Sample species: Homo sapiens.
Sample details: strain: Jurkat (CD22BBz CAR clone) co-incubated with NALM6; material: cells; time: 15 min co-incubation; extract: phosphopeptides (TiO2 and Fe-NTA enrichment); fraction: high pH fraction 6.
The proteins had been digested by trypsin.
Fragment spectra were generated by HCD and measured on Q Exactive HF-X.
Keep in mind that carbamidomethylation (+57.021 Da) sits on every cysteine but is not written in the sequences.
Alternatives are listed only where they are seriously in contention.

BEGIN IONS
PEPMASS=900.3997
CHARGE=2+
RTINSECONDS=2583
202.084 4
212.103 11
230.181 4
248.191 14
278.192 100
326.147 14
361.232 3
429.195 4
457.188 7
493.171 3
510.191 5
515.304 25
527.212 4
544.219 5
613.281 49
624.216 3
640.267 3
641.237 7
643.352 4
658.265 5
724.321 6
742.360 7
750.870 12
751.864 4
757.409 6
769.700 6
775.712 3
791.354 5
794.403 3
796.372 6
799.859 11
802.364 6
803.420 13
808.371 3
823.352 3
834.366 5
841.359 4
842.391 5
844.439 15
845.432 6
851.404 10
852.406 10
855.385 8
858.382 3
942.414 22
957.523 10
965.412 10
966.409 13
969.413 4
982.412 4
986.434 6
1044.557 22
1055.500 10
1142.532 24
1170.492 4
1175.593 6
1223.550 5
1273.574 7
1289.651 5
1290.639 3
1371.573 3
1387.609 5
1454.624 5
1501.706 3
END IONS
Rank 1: NSPNNMSLSNQPGT[Phospho]PR[Label:13C(6)] (0.99)
PTMs: phosphorylation on T14 and a heavy SILAC label on R16 | Elemental formula: C62[13C]6H113N24O29PS | Calculated monoisotopic mass: 1798.7765 Da | Error: +4.6 ppm | Bond coverage: 9 of 15 | Source protein: Single-stranded DNA-binding protein 2 (SSBP2, P81877) | Position in protein: 320-335 | Taxon: Homo sapiens | Order not fixed by the main ion series: N1-S2, P3-N4, N10-Q11, P12-T14, P15-R16
Annotation:
202.084: b2
212.103: int(PN)
278.192: y2
326.147: int(PNN)
361.232: y3-98
457.188: int(PNNM)
510.191: b5-17
515.304: y5-98
544.219: int(PNNMS)
613.281: y5
641.237: b6-17
658.265: b6
724.321: y6-17
750.870: y14-98^2
757.409: y7-98
791.354: y14-17^2
799.859: y14^2
834.366: y15-18^2
841.359: b8-17
844.439: y8-98
851.404: precursor-98^2
855.385: y7
858.382: b8
942.414: y8
957.523: y9-98
1044.557: y10-98
1055.500: y9
1142.532: y10
1170.492: b11-17
1175.593: y11-98
1273.574: y11
1289.651: y12-98
1387.609: y12